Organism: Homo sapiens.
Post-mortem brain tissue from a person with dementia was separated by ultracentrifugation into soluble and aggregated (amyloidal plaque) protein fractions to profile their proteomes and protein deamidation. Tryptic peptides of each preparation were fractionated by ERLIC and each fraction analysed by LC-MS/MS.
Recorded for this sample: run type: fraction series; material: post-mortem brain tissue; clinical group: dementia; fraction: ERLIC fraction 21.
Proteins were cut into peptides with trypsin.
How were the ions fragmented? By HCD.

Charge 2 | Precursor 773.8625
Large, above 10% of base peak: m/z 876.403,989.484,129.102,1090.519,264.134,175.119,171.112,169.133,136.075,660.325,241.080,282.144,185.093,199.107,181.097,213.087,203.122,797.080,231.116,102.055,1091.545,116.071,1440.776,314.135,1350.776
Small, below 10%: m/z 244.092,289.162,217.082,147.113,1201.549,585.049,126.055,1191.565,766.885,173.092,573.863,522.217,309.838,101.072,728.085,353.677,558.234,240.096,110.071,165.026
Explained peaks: 876.403 [y7] | 989.484 [y8] | 1090.519 [y9] | 175.119 [y1] | 660.325 [y5] | 241.080 [b2-H2O] | 102.055 [imm(E)] | 116.071 [a1] | 314.135 [internal-DPT] | 289.162 [y2] | 1191.565 [y10] | 558.234 [b5]
Best match: [Acetyl]-TDPTTLTDEEINR [0.99]
Protein: C-1-tetrahydrofolate synthase, cytoplasmic (MTHFD1, P11586); Taxon: Homo sapiens; Precursor neutral mass: 1545.710 Da; Order taken from the database: T1-P3, T7-D8, E9-I11